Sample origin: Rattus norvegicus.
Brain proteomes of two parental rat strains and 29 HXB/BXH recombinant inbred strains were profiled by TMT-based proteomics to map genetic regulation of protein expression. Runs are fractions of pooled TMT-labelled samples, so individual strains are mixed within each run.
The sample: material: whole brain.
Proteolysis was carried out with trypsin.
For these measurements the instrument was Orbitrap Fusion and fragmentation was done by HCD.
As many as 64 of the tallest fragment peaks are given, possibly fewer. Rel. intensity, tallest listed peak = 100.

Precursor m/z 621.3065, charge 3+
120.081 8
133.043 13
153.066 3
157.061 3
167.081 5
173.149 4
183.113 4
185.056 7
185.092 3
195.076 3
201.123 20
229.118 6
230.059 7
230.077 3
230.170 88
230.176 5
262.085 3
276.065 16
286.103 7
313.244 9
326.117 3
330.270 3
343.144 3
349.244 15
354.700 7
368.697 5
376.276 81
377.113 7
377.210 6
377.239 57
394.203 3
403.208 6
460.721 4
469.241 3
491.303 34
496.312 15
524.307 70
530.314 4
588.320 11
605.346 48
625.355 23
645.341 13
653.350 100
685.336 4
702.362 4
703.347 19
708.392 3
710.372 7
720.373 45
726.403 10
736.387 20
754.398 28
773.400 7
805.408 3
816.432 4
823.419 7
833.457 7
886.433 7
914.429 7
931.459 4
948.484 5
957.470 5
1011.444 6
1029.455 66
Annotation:
376.28 y1
491.30 y2
605.35 y3
720.37 y4
833.46 y5
948.48 y6
377.24 b1
524.31 b2
653.35 b3
754.40 b4
914.43 b5
1029.46 b6
588.32 y3-NH3
702.36 y4-H2O
703.35 y4-NH3
816.43 y5-NH3
931.46 y6-NH3
736.39 b4-H2O
1011.44 b6-H2O
349.24 a1
496.31 a2
625.36 a3
726.40 a4
886.43 a5
201.12 internal DL-CO
229.12 internal DL
230.08 internal DN
262.09 internal TC[Carbamidomethyl]
276.07 internal C[Carbamidomethyl]D
377.11 internal TC[Carbamidomethyl]D
120.08 Imm-F
133.04 Imm-C(cam)
230.17 whole tag
Top candidate: [TMT6plex]-FFETC[Carbamidomethyl]DLDNDK[TMT6plex]
Confidence: 99%
Mass error: +0.4 ppm | Bonds covered: 10 of 10 | Protein: SPARC (Sparc, P16975) | Species: Rattus norvegicus | Observed mass: 1860.898 Da